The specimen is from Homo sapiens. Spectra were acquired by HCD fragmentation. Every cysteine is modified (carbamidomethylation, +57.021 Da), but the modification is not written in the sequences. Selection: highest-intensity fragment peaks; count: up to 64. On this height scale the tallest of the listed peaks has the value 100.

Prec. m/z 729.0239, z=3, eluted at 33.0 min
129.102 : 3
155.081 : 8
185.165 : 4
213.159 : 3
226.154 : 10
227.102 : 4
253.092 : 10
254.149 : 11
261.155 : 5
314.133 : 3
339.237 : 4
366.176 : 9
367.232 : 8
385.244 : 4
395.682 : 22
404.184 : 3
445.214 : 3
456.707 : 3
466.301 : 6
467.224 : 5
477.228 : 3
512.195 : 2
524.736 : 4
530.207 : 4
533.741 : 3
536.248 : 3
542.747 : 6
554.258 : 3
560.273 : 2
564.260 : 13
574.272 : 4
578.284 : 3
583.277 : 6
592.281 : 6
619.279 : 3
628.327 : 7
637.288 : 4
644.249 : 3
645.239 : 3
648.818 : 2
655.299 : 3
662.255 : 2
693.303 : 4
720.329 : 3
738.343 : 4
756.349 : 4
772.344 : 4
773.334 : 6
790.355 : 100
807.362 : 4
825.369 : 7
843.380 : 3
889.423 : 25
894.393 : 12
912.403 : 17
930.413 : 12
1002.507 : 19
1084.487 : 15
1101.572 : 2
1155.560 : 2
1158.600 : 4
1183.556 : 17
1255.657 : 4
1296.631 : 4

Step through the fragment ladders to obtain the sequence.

Precursor neutral mass is 2184.050 Da (m/z 729.0239, charge state 3+).

y ions, from the C-terminus, starting at water plus a proton (19.018):
y2 261.155: +242.137 = a gap consistent with E + L/I, or K + N
y4 477.228: +216.073 = a gap consistent with D + T, or E + S
y5 564.260: +87.032 = S
y6 693.303: +129.043 = E
y7 790.355: +97.052 = P
y8 889.423: +99.068 = V
y9 1002.507: +113.084 = L/I
y10 1101.572: +99.065 = V
y11 1158.600: +57.028 = G
y12 1255.657: +97.057 = P
Subtract the last y ion from the whole peptide (MH+): 929.40 = residues not identified by this step

b-ion series, N-terminus onward, starting at 1.007 (a proton):
b2 253.092: +252.085 = a gap consistent with D + H
b3 366.176: +113.084 = L/I
b4 467.224: +101.048 = T
b5 554.258: +87.034 = S
b6 655.299: +101.041 = T
b7 756.349: +101.050 = T
b8 843.380: +87.031 = S
b9 930.413: +87.033 = S
b11 1084.487: +154.074 = a gap consistent with G + P
b12 1183.556: +99.069 = V
b13 1296.631: +113.075 = L/I

Combined: (252.085 Da)LTSTTSSPGVLVPES(216.073 Da)(242.137 Da). These steps give only the mass of each gap. L = Leu or Ile.

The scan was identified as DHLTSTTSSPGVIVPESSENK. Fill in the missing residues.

DH accounts for the 252.085 gap (calc. 252.086).
SE accounts for the 216.073 gap (calc. 216.075).
NK accounts for the 242.137 gap (calc. 242.138).
Its calculated mass is 2184.055 Da, and the precursor gives 2184.050.

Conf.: 0.99
Fragment matches: y1-H2O = 129.102 | internal PG = 155.081 | internal VI-CO = 185.165 | internal VI = 213.159 | internal PE = 227.102 | b2 = 253.092 | internal PGV = 254.149 | y2 = 261.155 | internal PES = 314.133 | b3 = 366.176 | internal PGVI = 367.232 | y7(2+) = 395.682 | y8(2+) = 445.214 | b9-H2O(2+) = 456.707 | internal PGVIV = 466.301 | b4 = 467.224 | y4 = 477.228 | internal PESSE = 530.207 | b11-H2O(2+) = 533.741 | b5-H2O = 536.248 | b11(2+) = 542.747 | b5 = 554.258 | y5 = 564.260 | b12-H2O(2+) = 583.277 | b12(2+) = 592.281 | y12(2+) = 628.327 | b6-H2O = 637.288 | internal PESSEN = 644.249 | b13(2+) = 648.818 | b6 = 655.299 | y6 = 693.303 | b7-H2O = 738.343 | b7 = 756.349 | y7-H2O = 772.344 | y7-NH3 = 773.334 | y7 = 790.355 | b8-H2O = 825.369 | b8 = 843.380 | y8 = 889.423 | b9-H2O = 912.403 | b9 = 930.413 | y9 = 1002.507 | b11 = 1084.487 | y10 = 1101.572 | a12 = 1155.560 | y11 = 1158.600 | b12 = 1183.556 | y12 = 1255.657 | b13 = 1296.631